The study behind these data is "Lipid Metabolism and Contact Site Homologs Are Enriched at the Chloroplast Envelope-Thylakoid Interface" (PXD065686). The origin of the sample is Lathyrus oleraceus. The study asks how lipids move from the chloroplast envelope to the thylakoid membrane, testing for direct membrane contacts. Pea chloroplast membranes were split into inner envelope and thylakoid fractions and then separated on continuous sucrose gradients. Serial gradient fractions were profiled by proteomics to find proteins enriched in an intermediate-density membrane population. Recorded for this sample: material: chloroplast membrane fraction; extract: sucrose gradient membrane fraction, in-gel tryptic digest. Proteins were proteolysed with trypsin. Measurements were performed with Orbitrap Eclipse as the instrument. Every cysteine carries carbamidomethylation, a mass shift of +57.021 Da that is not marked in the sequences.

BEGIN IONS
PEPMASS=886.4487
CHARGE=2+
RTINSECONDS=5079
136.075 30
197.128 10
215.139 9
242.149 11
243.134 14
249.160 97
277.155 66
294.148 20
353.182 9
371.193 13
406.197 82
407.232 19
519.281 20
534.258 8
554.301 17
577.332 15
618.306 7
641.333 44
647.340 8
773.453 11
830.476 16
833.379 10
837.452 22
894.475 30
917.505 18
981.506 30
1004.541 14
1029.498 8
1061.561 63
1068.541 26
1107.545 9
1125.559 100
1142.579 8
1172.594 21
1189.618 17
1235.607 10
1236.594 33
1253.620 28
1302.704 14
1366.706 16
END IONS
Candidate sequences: {"YLELQGSSGPVSFLM[Oxidation]K": "secure, 99%"}
Mods: oxidation on M15
Elemental formula: C80H126N18O25S
Calculated mass: 1770.8862 Da
Matched intensity: 95%
Organism: Pisum sativum
Order not fixed by the main ion series: Y1-L2, P10-V11, M15-K16
Labelled peaks: 136.075 = imm(Y), 197.128 = int. PV, 215.139 = int. LE-28, 242.149 = int. LQ, 243.134 = int. LE, 249.160 = a(2), 277.155 = b(2), 294.148 = y(2), 353.182 = int. ELQ-18, 371.193 = int. ELQ, 406.197 = b(3), 407.232 = y(3), 519.281 = b(4), 554.301 = y(4), 577.332 = y(5)-64, 618.306 = y(12)-18^2, 641.333 = y(5), 647.340 = b(5), 773.453 = y(7)-64, 830.476 = y(8)-64, 837.452 = y(7), 894.475 = y(8), 917.505 = y(9)-64, 981.506 = y(9), 1004.541 = y(10)-64, 1061.561 = y(11)-64, 1068.541 = y(10), 1107.545 = y(11)-18, 1125.559 = y(11), 1189.618 = y(12)-64, 1235.607 = y(12)-18, 1236.594 = y(12)-17, 1253.620 = y(12), 1302.704 = y(13)-64, 1366.706 = y(13)